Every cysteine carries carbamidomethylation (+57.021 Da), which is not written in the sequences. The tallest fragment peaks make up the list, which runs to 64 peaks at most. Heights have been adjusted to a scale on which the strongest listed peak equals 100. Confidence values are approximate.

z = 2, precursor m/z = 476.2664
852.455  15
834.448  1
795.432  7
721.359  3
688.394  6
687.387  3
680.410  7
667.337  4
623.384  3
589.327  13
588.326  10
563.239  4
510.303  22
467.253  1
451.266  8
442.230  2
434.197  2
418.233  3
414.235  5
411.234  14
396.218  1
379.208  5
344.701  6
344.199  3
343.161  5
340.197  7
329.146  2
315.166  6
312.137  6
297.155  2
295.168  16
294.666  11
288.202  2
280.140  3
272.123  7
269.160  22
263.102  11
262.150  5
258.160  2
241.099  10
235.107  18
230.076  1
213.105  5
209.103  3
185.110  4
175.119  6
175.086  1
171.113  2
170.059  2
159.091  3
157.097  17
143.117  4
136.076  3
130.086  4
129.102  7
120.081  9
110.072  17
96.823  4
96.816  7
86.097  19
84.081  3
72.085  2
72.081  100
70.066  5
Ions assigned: y2 at 269.160; y3 at 340.197; y4 at 411.234; y5 at 510.303; y6 at 623.384; y7 at 680.410; y8 at 795.432; y9 at 852.455; b2 at 157.097; b3 at 272.123; b4 at 329.146; b5 at 442.230; y9-H2O at 834.448; a2 at 129.102; a5 at 414.235; int GL-CO at 143.117; int GL at 171.113; int AH at 209.103; int GDG at 230.076; int AAH at 280.140; int GDGL at 343.161; int VAAH at 379.208; imm(V) at 72.081; imm(L/I) at 86.097; imm(H) at 110.072
First choice: VGDGLVAAHI
Confidence in the match: near certain, 99%
Close rivals: none
PTMs: none
Formula: C42H70N12O13
Monoisotopic mass: 950.5185 Da
Precursor mass error: -0.3 ppm
Matched intensity: 58%
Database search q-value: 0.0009
Measured neutral mass: 950.518 Da
Peptide ends: one end was not made by the enzyme

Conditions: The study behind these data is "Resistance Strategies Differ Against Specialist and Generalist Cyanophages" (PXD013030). Peptides were generated by digestion with trypsin. Acquisition details: instrument Q Exactive, fragmentation HCD.